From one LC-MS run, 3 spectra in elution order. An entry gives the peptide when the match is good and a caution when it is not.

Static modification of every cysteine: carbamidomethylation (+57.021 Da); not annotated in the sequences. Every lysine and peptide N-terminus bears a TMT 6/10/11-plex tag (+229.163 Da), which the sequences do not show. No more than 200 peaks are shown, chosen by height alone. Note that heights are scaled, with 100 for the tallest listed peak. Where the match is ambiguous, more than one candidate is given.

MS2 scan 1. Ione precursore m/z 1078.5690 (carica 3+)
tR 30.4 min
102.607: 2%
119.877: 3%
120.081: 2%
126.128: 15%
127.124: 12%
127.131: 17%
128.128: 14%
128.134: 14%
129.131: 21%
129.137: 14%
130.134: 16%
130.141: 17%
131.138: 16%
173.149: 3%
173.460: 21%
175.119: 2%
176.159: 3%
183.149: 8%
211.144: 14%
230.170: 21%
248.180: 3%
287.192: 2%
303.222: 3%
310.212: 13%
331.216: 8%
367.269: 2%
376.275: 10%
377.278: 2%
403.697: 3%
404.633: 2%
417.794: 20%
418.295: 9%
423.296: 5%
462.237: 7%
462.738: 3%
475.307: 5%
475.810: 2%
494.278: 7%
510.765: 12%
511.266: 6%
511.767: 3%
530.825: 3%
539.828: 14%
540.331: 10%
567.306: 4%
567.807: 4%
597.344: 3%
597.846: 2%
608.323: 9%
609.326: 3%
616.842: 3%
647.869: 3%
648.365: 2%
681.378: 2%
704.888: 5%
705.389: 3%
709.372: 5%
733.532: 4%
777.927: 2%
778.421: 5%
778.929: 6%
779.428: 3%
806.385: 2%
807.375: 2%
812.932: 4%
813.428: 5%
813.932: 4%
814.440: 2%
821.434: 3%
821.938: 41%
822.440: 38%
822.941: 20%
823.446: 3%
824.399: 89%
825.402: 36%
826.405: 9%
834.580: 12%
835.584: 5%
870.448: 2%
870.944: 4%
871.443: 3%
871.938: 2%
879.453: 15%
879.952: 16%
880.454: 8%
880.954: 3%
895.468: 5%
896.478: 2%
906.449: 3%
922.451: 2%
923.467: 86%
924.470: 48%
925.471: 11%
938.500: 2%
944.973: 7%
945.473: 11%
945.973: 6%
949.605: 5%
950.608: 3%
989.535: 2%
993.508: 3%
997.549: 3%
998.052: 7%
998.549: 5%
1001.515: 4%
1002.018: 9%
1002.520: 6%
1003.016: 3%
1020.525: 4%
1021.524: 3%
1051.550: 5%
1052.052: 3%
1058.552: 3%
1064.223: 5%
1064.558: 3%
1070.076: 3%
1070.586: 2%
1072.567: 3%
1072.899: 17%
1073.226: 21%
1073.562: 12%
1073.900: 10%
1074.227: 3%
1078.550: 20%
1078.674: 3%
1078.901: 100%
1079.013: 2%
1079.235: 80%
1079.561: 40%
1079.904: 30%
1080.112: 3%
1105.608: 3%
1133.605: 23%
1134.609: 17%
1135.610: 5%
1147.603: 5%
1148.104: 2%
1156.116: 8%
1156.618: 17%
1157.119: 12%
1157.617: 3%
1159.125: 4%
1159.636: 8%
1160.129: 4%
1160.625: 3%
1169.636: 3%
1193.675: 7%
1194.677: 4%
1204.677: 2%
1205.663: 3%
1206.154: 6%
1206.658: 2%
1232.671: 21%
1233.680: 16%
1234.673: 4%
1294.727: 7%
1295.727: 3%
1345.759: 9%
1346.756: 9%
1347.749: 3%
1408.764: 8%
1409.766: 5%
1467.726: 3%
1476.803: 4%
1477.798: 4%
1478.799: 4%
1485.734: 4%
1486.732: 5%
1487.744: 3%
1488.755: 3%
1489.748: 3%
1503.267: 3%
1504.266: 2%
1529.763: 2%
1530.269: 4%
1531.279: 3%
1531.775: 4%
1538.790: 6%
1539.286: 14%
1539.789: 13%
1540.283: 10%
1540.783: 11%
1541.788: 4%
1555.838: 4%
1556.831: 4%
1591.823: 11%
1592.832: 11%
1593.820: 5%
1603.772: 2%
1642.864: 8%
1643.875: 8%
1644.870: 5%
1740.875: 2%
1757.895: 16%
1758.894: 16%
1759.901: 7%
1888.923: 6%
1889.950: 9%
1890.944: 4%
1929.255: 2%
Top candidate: TYNTDVPLVLMN(deam)SFNTDEDTKK
Assignment confidence: very high
Interpreted peaks: {"376.275": "y1", "733.532": "y2", "367.269": "y2^2", "834.580": "y3", "417.794": "y3^2", "949.605": "y4", "475.307": "y4^2", "539.828": "y5^2", "1193.675": "y6", "597.344": "y6^2", "1294.727": "y7", "647.869": "y7^2", "1408.764": "y8", "704.888": "y8^2", "1555.838": "y9", "778.421": "y9^2", "1642.864": "y10", "821.938": "y10^2", "1757.895": "y11", "879.453": "y11^2", "1888.923": "y12", "944.973": "y12^2", "1001.515": "y13^2", "1156.116": "y16^2", "1205.663": "y17^2", "331.216": "b1", "494.278": "b2", "608.323": "b3", "709.372": "b4", "824.399": "b5", "923.467": "b6", "1020.525": "b7", "1133.605": "b8", "1232.671": "b9", "1345.759": "b10", "1476.803": "b11", "1591.823": "b12", "530.825": "y5-H2O^2", "812.932": "y10-H2O^2", "813.428": "y10-NH3^2", "1740.875": "y11-NH3", "870.448": "y11-H2O^2", "870.944": "y11-NH3^2", "1147.603": "y16-NH3^2", "806.385": "b5-H2O", "807.375": "b5-NH3", "906.449": "b6-NH3", "303.222": "a1", "681.378": "a4", "895.468": "a6", "1105.608": "a8", "1204.677": "a9", "1072.567": "p-H2O^3", "1072.899": "p-NH3^3", "183.149": "PL-CO internal", "211.144": "PL internal", "310.212": "VPL internal", "423.296": "PLVL internal", "120.081": "imm(F)", "230.170": "cleaved tag", "126.128": "reporter ion", "127.124": "reporter ion", "127.131": "reporter ion", "128.128": "reporter ion", "128.134": "reporter ion", "129.131": "reporter ion", "129.137": "reporter ion", "130.134": "reporter ion", "130.141": "reporter ion", "131.138": "reporter ion", "377.278": "y1 iso1", "418.295": "y3^2 iso1", "475.810": "y4^2 iso1", "540.331": "y5^2 iso1", "597.846": "y6^2 iso1", "609.326": "b3 iso1", "648.365": "y7^2 iso1", "705.389": "y8^2 iso1", "778.929": "y9^2 iso1", "779.428": "y9^2 iso2", "813.932": "y10-NH3^2 iso1", "814.440": "y10-NH3^2 iso2", "822.440": "y10^2 iso1", "822.941": "y10^2 iso2", "823.446": "y10^2 iso3", "825.402": "b5 iso1", "826.405": "b5 iso2", "835.584": "y3 iso1", "871.443": "y11-NH3^2 iso1", "871.938": "y11-NH3^2 iso2", "879.952": "y11^2 iso1", "880.454": "y11^2 iso2", "880.954": "y11^2 iso3", "896.478": "a6 iso1", "924.470": "b6 iso1", "925.471": "b6 iso2", "945.473": "y12^2 iso1", "945.973": "y12^2 iso2", "950.608": "y4 iso1", "1021.524": "b7 iso1", "1073.226": "p-NH3^3 iso1", "1073.562": "p-NH3^3 iso2", "1073.900": "p-NH3^3 iso3", "1134.609": "b8 iso1", "1135.610": "b8 iso2", "1148.104": "y16-NH3^2 iso1", "1156.618": "y16^2 iso1", "1157.119": "y16^2 iso2", "1157.617": "y16^2 iso3", "1194.677": "y6 iso1", "1206.154": "y17^2 iso1", "1206.658": "y17^2 iso2", "1233.680": "b9 iso1", "1234.673": "b9 iso2", "1295.727": "y7 iso1", "1346.756": "b10 iso1", "1347.749": "b10 iso2", "1409.766": "y8 iso1", "1477.798": "b11 iso1", "1478.799": "b11 iso2", "1556.831": "y9 iso1", "1592.832": "b12 iso1", "1643.875": "y10 iso1", "1644.870": "y10 iso2", "1758.894": "y11 iso1", "1759.901": "y11 iso2"}

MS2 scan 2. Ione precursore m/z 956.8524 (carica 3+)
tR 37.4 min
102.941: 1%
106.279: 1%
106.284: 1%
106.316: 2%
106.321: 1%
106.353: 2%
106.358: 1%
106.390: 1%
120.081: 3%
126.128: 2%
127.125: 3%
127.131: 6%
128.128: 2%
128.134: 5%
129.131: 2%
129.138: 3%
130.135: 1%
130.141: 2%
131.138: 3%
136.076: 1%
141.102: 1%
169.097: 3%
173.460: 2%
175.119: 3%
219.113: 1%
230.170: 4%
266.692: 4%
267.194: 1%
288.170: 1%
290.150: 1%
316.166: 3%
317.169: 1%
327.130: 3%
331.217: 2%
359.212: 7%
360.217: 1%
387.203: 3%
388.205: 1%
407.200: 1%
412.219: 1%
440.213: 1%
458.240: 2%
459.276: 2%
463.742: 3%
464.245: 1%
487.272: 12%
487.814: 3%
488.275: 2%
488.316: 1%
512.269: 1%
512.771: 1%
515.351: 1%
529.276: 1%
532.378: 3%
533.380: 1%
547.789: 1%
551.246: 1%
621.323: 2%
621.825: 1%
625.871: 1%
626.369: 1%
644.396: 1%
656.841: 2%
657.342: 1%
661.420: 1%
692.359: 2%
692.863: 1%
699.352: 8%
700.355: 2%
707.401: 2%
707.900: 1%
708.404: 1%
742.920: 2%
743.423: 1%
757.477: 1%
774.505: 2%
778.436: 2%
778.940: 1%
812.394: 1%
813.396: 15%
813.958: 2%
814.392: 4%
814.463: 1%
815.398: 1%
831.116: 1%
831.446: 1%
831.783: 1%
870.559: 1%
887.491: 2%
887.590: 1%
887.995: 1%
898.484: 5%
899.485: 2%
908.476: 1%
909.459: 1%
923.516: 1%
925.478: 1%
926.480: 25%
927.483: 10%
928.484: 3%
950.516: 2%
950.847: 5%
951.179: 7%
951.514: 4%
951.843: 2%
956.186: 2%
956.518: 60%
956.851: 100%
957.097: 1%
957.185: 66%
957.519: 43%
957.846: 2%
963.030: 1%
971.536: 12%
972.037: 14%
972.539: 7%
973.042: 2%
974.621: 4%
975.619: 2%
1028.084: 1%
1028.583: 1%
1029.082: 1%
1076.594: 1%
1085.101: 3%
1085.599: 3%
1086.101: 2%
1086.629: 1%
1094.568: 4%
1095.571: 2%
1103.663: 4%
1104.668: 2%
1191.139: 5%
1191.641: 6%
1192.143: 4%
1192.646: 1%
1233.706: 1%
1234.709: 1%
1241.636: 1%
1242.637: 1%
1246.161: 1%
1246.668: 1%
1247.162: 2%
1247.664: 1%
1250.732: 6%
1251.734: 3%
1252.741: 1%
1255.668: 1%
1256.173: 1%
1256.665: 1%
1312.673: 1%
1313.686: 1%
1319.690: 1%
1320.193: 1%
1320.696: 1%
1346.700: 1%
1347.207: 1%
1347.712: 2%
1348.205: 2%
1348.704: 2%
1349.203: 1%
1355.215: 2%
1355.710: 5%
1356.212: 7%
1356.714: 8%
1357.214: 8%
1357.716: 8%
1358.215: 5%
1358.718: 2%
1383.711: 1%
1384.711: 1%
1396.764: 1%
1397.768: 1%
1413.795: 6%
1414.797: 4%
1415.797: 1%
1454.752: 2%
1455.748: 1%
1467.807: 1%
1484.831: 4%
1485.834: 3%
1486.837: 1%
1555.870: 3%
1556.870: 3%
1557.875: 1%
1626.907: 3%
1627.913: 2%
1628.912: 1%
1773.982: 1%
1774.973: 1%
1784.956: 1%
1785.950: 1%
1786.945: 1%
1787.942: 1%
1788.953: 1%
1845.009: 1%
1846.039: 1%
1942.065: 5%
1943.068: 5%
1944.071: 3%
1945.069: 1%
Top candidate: EQPDNIPAFAAAYFESLLEKR with an M+1 precursor
Assignment confidence: very high
Interpreted peaks: {"175.119": "y1", "532.378": "y2", "266.692": "y2^2", "661.420": "y3", "331.217": "y3^2", "774.505": "y4", "887.590": "y5", "974.621": "y6", "487.814": "y6^2", "1103.663": "y7", "1250.732": "y8", "625.871": "y8^2", "1413.795": "y9", "707.401": "y9^2", "1484.831": "y10", "742.920": "y10^2", "1555.870": "y11", "778.436": "y11^2", "1626.907": "y12", "813.958": "y12^2", "1773.982": "y13", "887.491": "y13^2", "1845.009": "y14", "1942.065": "y15", "971.536": "y15^2", "1028.084": "y16^2", "1085.101": "y17^2", "1191.139": "y19^2", "359.212": "b1", "487.272": "b2", "699.352": "b4", "813.396": "b5", "926.480": "b6", "1094.568": "b8", "1241.636": "b9", "1312.673": "b10", "1383.711": "b11", "1454.752": "b12", "515.351": "y2-NH3", "644.396": "y3-NH3", "757.477": "y4-NH3", "870.559": "y5-NH3", "1086.629": "y7-NH3", "1233.706": "y8-NH3", "1396.764": "y9-NH3", "1467.807": "y10-NH3", "963.030": "y15-NH3^2", "1076.594": "y17-NH3^2", "1246.161": "y20-H2O^2", "908.476": "b6-H2O", "909.459": "b6-NH3", "459.276": "a2", "898.484": "a6", "1355.710": "a11", "950.516": "p-H2O^3", "950.847": "p-NH3^3", "956.518": "p^3", "141.102": "PA-CO internal", "169.097": "PA internal", "219.113": "AF internal", "290.150": "AFA internal", "316.166": "PAF internal", "327.130": "PDN internal", "387.203": "PAFA internal", "440.213": "PDNI internal", "458.240": "PAFAA internal", "529.276": "PAFAAA internal", "120.081": "imm(F)", "136.076": "imm(Y)", "230.170": "cleaved tag", "126.128": "reporter ion", "127.125": "reporter ion", "127.131": "reporter ion", "128.128": "reporter ion", "128.134": "reporter ion", "129.131": "reporter ion", "129.138": "reporter ion", "130.135": "reporter ion", "130.141": "reporter ion", "131.138": "reporter ion", "267.194": "y2^2 iso1", "317.169": "PAF internal iso1", "360.217": "b1 iso1", "388.205": "PAFA internal iso1", "488.275": "b2 iso1", "488.316": "y6^2 iso1", "533.380": "y2 iso1", "626.369": "y8^2 iso1", "700.355": "b4 iso1", "707.900": "y9^2 iso1", "708.404": "y9^2 iso2", "743.423": "y10^2 iso1", "778.940": "y11^2 iso1", "814.392": "b5 iso1", "814.463": "y12^2 iso1", "815.398": "b5 iso2", "887.995": "y13^2 iso1", "899.485": "a6 iso1", "927.483": "b6 iso1", "928.484": "b6 iso2", "951.179": "p-NH3^3 iso1", "951.514": "p-NH3^3 iso2", "951.843": "p-NH3^3 iso3", "956.851": "p^3 iso1", "957.185": "p^3 iso2", "957.519": "p^3 iso3", "972.037": "y15^2 iso1", "972.539": "y15^2 iso2", "973.042": "y15^2 iso3", "975.619": "y6 iso1", "1028.583": "y16^2 iso1", "1029.082": "y16^2 iso2", "1085.599": "y17^2 iso1", "1086.101": "y17^2 iso2", "1095.571": "b8 iso1", "1104.668": "y7 iso1", "1191.641": "y19^2 iso1", "1192.143": "y19^2 iso2", "1192.646": "y19^2 iso3", "1234.709": "y8-NH3 iso1", "1242.637": "b9 iso1", "1246.668": "y20-H2O^2 iso1", "1247.162": "y20-H2O^2 iso2", "1247.664": "y20-H2O^2 iso3", "1251.734": "y8 iso1", "1252.741": "y8 iso2", "1313.686": "b10 iso1", "1356.714": "a11 iso1", "1357.716": "a11 iso2", "1358.718": "a11 iso3", "1384.711": "b11 iso1", "1397.768": "y9-NH3 iso1", "1414.797": "y9 iso1", "1415.797": "y9 iso2", "1455.748": "b12 iso1", "1485.834": "y10 iso1", "1486.837": "y10 iso2", "1556.870": "y11 iso1", "1557.875": "y11 iso2", "1627.913": "y12 iso1", "1628.912": "y12 iso2", "1774.973": "y13 iso1", "1943.068": "y15 iso1", "1944.071": "y15 iso2", "1945.069": "y15 iso3"}

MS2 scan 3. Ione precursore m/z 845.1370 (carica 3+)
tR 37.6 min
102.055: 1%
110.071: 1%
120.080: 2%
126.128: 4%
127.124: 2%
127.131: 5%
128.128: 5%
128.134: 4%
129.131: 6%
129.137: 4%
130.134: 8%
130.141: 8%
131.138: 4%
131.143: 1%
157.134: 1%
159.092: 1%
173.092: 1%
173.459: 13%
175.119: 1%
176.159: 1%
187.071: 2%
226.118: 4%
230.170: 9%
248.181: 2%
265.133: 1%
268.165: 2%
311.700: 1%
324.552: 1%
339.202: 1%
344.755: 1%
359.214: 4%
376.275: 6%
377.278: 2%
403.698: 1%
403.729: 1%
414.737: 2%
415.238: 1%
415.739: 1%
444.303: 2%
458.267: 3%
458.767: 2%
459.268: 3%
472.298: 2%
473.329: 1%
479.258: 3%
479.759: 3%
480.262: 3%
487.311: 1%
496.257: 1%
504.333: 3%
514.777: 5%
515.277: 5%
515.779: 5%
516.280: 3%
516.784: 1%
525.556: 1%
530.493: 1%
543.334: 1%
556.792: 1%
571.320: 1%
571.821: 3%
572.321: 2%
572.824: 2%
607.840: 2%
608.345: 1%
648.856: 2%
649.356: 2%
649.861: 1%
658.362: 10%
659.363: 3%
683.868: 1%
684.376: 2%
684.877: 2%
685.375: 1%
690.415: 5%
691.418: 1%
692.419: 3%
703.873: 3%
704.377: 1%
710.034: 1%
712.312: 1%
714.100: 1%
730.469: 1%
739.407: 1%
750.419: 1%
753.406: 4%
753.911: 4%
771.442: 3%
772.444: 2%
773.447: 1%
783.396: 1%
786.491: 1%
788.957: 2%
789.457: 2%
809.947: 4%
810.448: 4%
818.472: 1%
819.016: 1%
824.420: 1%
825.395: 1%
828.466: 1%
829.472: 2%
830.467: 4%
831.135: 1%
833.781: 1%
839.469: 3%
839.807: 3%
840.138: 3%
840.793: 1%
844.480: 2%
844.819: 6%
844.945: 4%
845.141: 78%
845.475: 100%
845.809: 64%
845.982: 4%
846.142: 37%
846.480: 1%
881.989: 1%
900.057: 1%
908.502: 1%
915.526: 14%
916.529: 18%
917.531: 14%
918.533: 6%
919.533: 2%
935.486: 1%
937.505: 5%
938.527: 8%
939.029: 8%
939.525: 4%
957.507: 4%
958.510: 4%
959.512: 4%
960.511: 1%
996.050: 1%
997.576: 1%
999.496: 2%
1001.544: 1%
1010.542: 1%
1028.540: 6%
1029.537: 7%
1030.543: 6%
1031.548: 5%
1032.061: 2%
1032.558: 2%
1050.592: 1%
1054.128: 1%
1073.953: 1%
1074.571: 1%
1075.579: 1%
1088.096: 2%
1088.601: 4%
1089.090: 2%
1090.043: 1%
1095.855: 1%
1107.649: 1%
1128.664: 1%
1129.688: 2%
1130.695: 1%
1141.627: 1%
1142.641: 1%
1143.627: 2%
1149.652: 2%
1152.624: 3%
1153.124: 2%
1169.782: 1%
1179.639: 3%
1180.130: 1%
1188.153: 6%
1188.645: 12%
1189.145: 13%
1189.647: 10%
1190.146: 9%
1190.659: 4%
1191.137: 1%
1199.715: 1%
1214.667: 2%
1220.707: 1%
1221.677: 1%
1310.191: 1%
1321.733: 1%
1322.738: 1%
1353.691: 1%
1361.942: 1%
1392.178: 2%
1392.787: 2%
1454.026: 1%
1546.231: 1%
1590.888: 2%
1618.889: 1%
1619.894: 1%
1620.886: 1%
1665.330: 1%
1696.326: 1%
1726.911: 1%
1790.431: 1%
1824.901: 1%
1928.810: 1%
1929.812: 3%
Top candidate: none found

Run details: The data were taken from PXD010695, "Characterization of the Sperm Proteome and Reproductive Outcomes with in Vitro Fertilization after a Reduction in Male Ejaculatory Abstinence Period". Sample origin: Homo sapiens. Protease: trypsin. Mass spectrometer Orbitrap Fusion, fragmentation HCD.